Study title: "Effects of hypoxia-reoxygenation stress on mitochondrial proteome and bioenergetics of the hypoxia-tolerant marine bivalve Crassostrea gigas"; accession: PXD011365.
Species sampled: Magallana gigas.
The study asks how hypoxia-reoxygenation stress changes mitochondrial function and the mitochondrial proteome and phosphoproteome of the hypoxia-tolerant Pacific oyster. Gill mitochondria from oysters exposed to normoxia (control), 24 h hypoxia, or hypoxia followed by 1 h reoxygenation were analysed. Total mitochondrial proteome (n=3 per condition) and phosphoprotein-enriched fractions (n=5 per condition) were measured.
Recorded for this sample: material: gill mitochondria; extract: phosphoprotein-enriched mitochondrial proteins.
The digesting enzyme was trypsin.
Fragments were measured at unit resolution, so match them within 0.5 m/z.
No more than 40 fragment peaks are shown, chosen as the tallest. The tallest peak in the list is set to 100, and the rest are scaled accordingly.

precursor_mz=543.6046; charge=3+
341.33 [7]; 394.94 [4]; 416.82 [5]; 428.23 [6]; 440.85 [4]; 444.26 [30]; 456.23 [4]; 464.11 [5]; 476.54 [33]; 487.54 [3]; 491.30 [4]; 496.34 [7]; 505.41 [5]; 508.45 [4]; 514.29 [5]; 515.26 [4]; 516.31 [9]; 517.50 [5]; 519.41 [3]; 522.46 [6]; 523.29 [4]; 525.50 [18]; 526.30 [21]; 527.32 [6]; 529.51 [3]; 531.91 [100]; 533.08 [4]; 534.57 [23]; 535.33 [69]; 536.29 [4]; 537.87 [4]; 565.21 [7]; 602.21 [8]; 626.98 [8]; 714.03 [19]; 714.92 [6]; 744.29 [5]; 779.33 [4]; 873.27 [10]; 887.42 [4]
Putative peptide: ELKPEAETESSSPPK
ID confidence: strong, 90%
Chemical formula: C69H113N17O28
Calculated monoisotopic mass: 1627.7941 Da
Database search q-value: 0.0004
Assignments: 341.33 [y(3)]; 416.82 [y(8)++]; 428.23 [y(4)]; 514.29 [b(9)++]; 602.21 [y(6)]